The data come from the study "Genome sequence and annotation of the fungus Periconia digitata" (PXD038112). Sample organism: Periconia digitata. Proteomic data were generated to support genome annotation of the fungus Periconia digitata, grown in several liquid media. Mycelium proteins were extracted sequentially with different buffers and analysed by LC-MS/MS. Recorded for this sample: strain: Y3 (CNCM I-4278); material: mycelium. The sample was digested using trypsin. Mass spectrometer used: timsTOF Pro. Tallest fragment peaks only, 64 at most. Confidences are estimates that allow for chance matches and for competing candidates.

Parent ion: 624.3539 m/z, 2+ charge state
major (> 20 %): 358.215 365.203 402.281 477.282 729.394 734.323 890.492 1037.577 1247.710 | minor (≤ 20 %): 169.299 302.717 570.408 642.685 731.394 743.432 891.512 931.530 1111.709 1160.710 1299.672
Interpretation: IPFFDNILLR (high)
Chemical formula: C61H94N14O14
Calculated mass: 1246.7074 Da
Precursor mass error: -11.3 ppm
Share of listed intensity explained: 60%
Bonds covered: 3 of 9
Taxon: Periconia digitata
Precursor neutral mass: 1246.693 Da
Fragment matches: p = 1247.71 | y(8) = 1037.58 | y(7) = 890.49 | b(3) = 358.22 | y(6) = 743.43